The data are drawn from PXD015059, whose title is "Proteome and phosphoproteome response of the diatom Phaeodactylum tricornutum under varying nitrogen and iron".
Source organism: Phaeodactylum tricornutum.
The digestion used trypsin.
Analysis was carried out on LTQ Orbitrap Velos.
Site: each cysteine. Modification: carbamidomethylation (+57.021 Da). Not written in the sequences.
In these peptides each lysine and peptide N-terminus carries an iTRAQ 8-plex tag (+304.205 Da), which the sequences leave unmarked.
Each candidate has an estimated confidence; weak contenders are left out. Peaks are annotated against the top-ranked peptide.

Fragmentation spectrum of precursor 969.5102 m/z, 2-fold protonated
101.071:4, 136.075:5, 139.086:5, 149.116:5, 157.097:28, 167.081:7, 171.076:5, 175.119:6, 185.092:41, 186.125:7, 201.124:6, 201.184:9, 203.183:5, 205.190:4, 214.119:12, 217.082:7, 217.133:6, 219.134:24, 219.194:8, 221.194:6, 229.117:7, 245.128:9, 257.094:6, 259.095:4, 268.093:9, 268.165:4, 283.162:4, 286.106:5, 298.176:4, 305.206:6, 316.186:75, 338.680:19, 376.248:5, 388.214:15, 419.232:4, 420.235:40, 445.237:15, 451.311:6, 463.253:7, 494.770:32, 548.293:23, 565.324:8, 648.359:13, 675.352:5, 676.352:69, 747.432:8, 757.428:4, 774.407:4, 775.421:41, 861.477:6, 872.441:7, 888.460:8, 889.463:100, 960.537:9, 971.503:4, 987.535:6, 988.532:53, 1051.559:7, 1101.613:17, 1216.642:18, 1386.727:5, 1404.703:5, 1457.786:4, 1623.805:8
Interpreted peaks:
Q immonium 101.07
int. PS-CO 157.10
int. PS-H2O 167.08
int. PS 185.09
y2-H2O 201.12
int. VN 214.12
int. DT 217.08
int. FP-CO 217.13
y2 219.13
int. LD 229.12
int. FP 245.13
y3-H2O 298.18
y3 316.19
b1 420.24
y4-H2O 445.24
y4 463.25
b2 548.29
a3 648.36
b3 676.35
b4 775.42
b5-NH3 872.44
b5 889.46
a6 960.54
b6-NH3 971.50
b6 988.53
b7 1101.61
b8 1216.64
Assignment: DQQVNVLDTSAFPSL - 99%
Mods: only the fixed ones | Formula: C78[13C]7H136N21[15N]O29 | Theoretical neutral mass: 1937.0049 Da | Precursor mass error: +0.5 ppm | Intensity explained: 71% | Bonds covered: 11 of 14 | Organism: Phaeodactylum tricornutum | Neutral mass: 1937.006 Da